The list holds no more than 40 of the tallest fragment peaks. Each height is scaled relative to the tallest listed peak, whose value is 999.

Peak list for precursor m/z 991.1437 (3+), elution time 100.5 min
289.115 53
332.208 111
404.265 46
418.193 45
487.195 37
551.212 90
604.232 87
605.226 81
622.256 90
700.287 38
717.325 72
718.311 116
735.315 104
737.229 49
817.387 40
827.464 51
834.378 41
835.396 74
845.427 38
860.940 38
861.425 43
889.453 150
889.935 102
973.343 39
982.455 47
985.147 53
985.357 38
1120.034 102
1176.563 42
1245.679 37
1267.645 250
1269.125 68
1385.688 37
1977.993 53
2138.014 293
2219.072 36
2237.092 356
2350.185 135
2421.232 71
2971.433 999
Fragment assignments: y8 827.464 | y12 1267.645 | y17++ 860.940 | y18++ 889.453 | y20 1977.993 | y21 2138.014 | y22 2237.092 | y23 2350.185 | y24 2421.232 | y27++ 1385.688 | b3 289.115 | b5 551.212 | b6 622.256 | y22-H2O 2219.072 | b6-H2O 604.232 | b6-NH3 605.226 | b7-H2O 717.325 | b7-NH3 718.311 | b8-NH3 817.387 | p-H2O+++ 985.147 | p 2971.433
Interpretation: SNSFDAIVC[+57.0215]TVGGGTTHPEVDKDGPINLA (90%)
Molecular formula: C126H199N35O46S | Intensity explained: 74% | Precursor neutral mass: 2970.409 Da | Specificity: one end was not made by the enzyme | Residues whose order the peaks leave open: S1-N2, F4-D5, T10-V11, G13-H17, P18-D21, K22-A29

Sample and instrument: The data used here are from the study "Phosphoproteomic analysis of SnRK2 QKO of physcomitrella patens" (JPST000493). The proteins had been digested by trypsin. Spectra from TripleTOF 5600.